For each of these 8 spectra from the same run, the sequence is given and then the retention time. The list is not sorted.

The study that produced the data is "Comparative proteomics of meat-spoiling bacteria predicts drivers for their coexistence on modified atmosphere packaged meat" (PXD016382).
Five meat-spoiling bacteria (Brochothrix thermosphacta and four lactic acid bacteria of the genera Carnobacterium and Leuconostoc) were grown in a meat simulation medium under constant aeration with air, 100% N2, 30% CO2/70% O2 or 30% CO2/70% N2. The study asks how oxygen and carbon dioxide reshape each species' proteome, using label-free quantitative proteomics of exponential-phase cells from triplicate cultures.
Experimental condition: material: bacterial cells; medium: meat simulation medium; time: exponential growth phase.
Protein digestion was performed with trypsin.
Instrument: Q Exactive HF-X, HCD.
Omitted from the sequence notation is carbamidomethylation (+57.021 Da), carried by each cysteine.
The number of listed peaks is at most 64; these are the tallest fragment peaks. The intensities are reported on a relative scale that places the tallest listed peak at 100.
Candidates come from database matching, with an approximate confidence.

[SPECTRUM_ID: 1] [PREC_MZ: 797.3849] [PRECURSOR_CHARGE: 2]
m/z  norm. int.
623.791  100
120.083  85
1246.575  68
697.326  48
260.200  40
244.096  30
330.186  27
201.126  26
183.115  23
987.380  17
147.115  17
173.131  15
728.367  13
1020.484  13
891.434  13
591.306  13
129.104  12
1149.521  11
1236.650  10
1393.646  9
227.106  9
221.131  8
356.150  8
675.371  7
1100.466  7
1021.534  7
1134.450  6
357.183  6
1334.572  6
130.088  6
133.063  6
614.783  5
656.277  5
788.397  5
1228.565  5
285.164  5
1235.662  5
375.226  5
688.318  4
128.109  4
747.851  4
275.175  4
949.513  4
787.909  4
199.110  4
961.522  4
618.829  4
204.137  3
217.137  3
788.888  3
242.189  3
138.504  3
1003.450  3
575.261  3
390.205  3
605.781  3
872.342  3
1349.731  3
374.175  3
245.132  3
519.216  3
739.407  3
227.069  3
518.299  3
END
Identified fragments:
147.115: y1
260.200: y2
375.226: y3
591.306: y5
728.367: y6
891.434: y7
1020.484: y8
1149.521: y9
575.261: y9++
1246.575: y10
623.791: y10++
1393.646: y11
697.326: y11++
747.851: y12++
201.126: b2
1334.572: b11
129.104: y1-H2O
130.088: y1-NH3
242.189: y2-H2O
1228.565: y10-H2O
614.783: y10-H2O++
688.318: y11-H2O++
183.115: b2-H2O
330.186: b3-H2O
173.131: a2
199.110: PE-CO internal
217.137: FP-CO internal
227.106: PE internal
245.132: FP internal
356.150: PEE internal
374.175: FPE internal
519.216: PEEY internal
656.277: PEEYH internal
120.083: Imm-F
Candidate sequences:
#1 VTFPEEYHSEDLK	0.99
Likely interfering peptide: DQLSQATDTIKDAGK, charge 2, m/z 795.91; its peaks: y2 204.137, b2 244.096, y3 275.175, b3 357.183, y4 390.205, y5 518.299
RT: 41.0 min

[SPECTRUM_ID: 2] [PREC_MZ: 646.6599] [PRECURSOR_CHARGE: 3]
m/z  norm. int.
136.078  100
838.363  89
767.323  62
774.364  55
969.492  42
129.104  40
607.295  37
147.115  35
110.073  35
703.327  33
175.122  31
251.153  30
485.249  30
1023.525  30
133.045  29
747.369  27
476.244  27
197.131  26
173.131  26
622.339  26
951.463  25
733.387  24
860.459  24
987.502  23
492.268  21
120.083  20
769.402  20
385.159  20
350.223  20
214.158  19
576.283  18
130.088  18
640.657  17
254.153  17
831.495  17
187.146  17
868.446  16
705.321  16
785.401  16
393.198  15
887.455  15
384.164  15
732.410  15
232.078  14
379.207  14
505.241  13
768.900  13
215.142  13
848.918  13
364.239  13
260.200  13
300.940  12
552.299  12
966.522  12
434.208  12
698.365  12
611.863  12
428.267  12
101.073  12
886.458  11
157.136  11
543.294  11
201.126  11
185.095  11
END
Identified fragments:
175.122: y1
393.198: y3
492.268: y4
607.295: y5
767.323: y6
384.164: y6++
838.363: y7
951.463: y8
251.153: b2
364.239: b3
622.339: b6
785.401: b7
886.458: b8
987.502: b9
428.267: y4-CH4SO
543.294: y5-CH4SO
703.327: y6-CH4SO
774.364: y7-CH4SO
887.455: y8-CH4SO
868.446: b8-H2O
969.492: b9-H2O
485.249: b9-H2O++
640.657: parent-H2O+++
187.146: TI-CO internal
197.131: TI-H2O internal
215.142: TI internal
232.078: AC internal
110.073: Imm-H
133.045: Imm-C(cam)
136.078: Imm-Y
Candidate sequences:
#1 LHIGNSYTTIACDVM[+15.9949]AR	0.90
RT: 45.3 min

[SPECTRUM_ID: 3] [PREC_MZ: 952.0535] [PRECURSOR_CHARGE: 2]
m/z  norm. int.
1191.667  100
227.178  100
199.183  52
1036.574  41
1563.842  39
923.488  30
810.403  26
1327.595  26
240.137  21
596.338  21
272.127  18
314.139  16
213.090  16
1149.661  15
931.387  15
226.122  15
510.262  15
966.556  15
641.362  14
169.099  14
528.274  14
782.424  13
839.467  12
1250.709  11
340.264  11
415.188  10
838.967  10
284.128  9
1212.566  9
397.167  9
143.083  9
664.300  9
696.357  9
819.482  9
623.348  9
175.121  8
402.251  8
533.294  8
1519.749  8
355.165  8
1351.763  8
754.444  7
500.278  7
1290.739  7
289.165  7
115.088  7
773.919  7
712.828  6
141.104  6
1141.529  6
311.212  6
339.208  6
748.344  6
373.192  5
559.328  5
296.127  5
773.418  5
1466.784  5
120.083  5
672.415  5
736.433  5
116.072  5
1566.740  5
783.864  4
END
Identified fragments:
175.121: y1
289.165: y2
402.251: y3
533.294: y4
696.357: y5
810.403: y6
923.488: y7
1036.574: y8
1149.661: y9
1250.709: y10
1351.763: y11
1466.784: y12
1563.842: y13
782.424: y13++
838.967: y14++
227.178: b2
340.264: b3
754.444: b7
773.418: y13-H2O++
736.433: b7-H2O
199.183: a2
213.090: PD internal
296.127: PDT-H2O internal
314.139: PDT internal
415.188: PDTT internal
528.274: PDTTI internal
641.362: PDTTIL internal
773.919: y13-H2O++ iso1
839.467: y14++ iso1
Candidate sequences:
#1 IILPDTTILLNYMLNR	0.99
Likely interfering peptide: FVWHMDDPLADPAAVPQFFLAEIAR, charge 3, m/z 952.82; its peaks: y5 559.328, y6 672.415, y7 819.482, b7 931.387, y8 966.556, b9 1141.529, y10 1191.667, b10 1212.566, y11 1290.739, b11 1327.595
RT: 69.3 min

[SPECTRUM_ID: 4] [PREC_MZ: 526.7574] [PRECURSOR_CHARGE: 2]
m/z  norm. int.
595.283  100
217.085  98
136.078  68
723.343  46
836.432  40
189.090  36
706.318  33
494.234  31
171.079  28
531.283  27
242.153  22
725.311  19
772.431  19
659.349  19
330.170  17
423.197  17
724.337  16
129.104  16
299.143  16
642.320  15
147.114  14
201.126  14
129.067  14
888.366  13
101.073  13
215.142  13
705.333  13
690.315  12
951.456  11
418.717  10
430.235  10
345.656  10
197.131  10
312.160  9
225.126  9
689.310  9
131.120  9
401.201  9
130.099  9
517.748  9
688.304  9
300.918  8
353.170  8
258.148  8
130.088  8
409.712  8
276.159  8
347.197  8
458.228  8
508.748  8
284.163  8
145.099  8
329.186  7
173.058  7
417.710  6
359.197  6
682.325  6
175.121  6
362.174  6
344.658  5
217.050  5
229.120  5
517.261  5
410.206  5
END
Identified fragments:
147.114: y1
276.159: y2
423.197: y3
494.234: y4
595.283: y5
723.343: y6
362.174: y6++
836.432: y7
418.717: y7++
951.456: y8
217.085: b2
330.170: b3
458.228: b4
129.104: y1-H2O
130.088: y1-NH3
258.148: y2-H2O
359.197: y3-CH4SO
531.283: y5-CH4SO
659.349: y6-CH4SO
705.333: y6-H2O
706.318: y6-NH3
353.170: y6-H2O++
772.431: y7-CH4SO
409.712: y7-H2O++
410.206: y7-NH3++
312.160: b3-H2O
189.090: a2
430.235: a4
517.748: parent-H2O++
201.126: DL-CO internal
229.120: DL internal
242.153: LQ internal
101.073: Imm-Q
Candidate sequences:
#1 TDLQTAM[+15.9949]EK	0.99
RT: 25.3 min

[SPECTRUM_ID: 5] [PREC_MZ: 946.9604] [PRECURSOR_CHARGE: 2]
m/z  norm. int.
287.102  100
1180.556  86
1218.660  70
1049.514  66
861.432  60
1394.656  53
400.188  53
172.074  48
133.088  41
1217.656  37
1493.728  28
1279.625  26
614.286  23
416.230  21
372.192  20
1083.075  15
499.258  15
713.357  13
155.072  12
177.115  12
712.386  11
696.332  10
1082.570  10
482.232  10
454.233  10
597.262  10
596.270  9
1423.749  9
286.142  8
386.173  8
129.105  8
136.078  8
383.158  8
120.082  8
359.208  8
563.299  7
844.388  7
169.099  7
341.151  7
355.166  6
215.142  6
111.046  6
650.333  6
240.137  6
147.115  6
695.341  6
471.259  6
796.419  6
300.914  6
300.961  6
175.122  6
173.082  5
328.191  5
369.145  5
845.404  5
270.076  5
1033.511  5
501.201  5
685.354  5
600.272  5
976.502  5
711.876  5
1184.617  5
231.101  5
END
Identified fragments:
175.122: y1
359.208: y3
416.230: y4
563.299: y5
650.333: y6
861.432: y8
1049.514: y10
1180.556: y11
1279.625: y12
1394.656: y13
1493.728: y14
172.074: b2
287.102: b3
400.188: b4
499.258: b5
614.286: b6
713.357: b7
270.076: b3-NH3
383.158: b4-NH3
482.232: b5-NH3
596.270: b6-H2O
597.262: b6-NH3
695.341: b7-H2O
696.332: b7-NH3
372.192: a4
471.259: a5
286.142: GDI internal
328.191: DIV internal
386.173: SPNS internal
120.082: Imm-F
Candidate sequences:
#1 NGDIVDVMTSPNSFGPSR	0.99
RT: 52.6 min

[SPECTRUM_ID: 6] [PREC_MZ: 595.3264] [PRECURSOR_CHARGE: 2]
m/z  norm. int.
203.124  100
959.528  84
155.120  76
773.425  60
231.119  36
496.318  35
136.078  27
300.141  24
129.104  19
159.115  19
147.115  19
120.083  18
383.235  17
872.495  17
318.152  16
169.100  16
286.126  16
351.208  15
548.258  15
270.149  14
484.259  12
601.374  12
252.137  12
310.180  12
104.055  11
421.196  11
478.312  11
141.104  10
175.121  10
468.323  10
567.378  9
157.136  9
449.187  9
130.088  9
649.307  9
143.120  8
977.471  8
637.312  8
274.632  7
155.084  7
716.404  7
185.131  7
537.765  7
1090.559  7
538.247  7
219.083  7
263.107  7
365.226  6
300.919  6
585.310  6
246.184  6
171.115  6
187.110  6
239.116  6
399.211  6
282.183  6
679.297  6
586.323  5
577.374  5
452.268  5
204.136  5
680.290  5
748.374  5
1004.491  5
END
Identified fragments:
147.115: y1
246.184: y2
601.374: y5
716.404: y6
773.425: y7
872.495: y8
959.528: y9
231.119: b2
318.152: b3
129.104: y1-H2O
130.088: y1-NH3
300.141: b3-H2O
399.211: b4-H2O
203.124: a2
586.323: parent-H2O++
159.115: SV-CO internal
169.100: SV-H2O internal
187.110: SV internal
219.083: MS internal
104.055: Imm-M
Candidate sequences:
#1 VMSVGDNQLVK	0.99
RT: 40.3 min

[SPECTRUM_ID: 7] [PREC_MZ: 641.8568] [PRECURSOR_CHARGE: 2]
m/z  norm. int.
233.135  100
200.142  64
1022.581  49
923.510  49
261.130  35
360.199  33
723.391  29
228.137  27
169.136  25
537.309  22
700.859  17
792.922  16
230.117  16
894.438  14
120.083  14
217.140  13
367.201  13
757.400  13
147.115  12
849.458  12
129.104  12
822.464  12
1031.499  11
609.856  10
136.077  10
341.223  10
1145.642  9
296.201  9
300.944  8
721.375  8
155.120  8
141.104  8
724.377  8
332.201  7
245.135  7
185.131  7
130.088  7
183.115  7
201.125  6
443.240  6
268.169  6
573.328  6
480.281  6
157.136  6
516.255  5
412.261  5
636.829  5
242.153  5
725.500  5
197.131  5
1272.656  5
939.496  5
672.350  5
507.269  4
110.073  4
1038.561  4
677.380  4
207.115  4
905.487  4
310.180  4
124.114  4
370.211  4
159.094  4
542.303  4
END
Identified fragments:
147.115: y1
310.180: y2
367.201: y3
537.309: y5
723.391: y6
822.464: y7
923.510: y8
1022.581: y9
261.130: b2
360.199: b3
129.104: y1-H2O
130.088: y1-NH3
197.131: b2-CH4SO
296.201: b3-CH4SO
443.240: b4-H2O
542.303: b5-H2O
233.135: a2
332.201: a3
609.856: parent-CH4SO++
183.115: VT-H2O internal
201.125: VT internal
228.137: GLG internal
136.077: Imm-Y
159.094: Imm-W
Candidate sequences:
#1 M[+15.9949]IVTVWGLGYK	0.99
RT: 55.2 min

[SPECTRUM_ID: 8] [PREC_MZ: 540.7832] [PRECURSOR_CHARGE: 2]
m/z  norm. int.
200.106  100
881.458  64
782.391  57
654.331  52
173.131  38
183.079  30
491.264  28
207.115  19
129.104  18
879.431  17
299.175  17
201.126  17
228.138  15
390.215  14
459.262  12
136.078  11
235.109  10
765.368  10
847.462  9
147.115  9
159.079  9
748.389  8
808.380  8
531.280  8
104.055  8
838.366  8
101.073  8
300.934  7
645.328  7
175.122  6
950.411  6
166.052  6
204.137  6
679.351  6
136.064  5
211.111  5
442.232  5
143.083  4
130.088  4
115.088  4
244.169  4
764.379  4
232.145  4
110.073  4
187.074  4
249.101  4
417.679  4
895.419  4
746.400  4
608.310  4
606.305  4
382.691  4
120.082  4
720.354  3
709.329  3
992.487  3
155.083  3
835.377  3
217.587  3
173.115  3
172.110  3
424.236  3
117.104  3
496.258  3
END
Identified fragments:
175.122: y1
232.145: y2
390.215: y4
491.264: y5
654.331: y6
782.391: y7
881.458: y8
200.106: b2
299.175: b3
764.379: y7-H2O
765.368: y7-NH3
382.691: y7-H2O++
992.487: y9-NH3
496.258: y9-H2O++
183.079: b2-NH3
172.110: a2
159.079: TG internal
228.138: QV internal
101.073: Imm-Q
136.078: Imm-Y
Candidate sequences:
#1 AQVQYTGTGR	0.99
RT: 26.9 min